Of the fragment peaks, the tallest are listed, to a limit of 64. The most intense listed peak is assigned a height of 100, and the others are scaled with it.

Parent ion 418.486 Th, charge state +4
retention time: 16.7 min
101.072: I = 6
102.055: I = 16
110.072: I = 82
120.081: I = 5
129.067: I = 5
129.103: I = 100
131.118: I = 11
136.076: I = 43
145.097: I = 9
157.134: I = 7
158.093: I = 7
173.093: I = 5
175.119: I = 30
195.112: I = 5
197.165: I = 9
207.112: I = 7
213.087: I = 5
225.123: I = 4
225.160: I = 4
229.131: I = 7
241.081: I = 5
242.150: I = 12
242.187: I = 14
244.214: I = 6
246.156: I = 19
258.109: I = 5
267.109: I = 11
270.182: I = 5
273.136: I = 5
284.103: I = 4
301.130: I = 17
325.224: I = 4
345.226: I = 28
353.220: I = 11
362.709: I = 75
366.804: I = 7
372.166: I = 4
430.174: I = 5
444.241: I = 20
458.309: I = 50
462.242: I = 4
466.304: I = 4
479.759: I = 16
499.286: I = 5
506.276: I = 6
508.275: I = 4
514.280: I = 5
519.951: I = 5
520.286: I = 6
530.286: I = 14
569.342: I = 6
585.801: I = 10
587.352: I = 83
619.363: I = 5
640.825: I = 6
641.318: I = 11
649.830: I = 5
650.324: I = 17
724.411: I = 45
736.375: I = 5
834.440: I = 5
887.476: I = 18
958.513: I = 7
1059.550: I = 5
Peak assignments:
mz,ion
175.119,y1
246.156,y2
345.226,y3
458.309,y4
587.352,y5
724.411,y6
362.709,y6^2
887.476,y7
444.241,y7^2
958.513,y8
479.759,y8^2
1059.550,y9
530.286,y9^2
519.951,y13^3
242.187,b2
158.093,y1-17
229.131,y2-17
569.342,y5-18
585.801,y10-18^2
649.830,y11-18^2
650.324,y11-17^2
225.160,b2-17
466.304,b4-17
145.097,internal TA-28
173.093,internal TA
242.150,internal LQ
258.109,internal QE
267.109,internal HE
273.136,internal YH-28
301.130,internal YH
372.166,internal AYH
430.174,internal YHE
499.286,internal KLQE
101.072,Q immonium
102.055,E immonium
110.072,H immonium
136.076,Y immonium
520.286,y13^3 isotope
Hits: {"LKLQETAYHELVAR": "confident"}
Modified residues: none; Elemental formula: C75H123N21O22; Theoretical neutral mass: 1669.9152 Da; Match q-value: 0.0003; Observed mass: 1669.915 Da; Order not fixed by the main ion series: L3-E5

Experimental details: The study's record names Homo sapiens and Mus musculus. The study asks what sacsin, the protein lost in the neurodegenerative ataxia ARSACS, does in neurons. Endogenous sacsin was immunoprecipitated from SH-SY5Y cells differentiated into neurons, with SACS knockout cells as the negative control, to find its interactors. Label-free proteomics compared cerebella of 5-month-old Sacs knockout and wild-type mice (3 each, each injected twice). Experimental condition: strain: SH-SY5Y; material: SH-SY5Y cells differentiated into neurons; genotype: wild type; treatment: anti-sacsin immunoprecipitation; extract: sacsin immunoprecipitation eluate; method: Q Exactive HF. Digested with trypsin. Fragmentation used: HCD.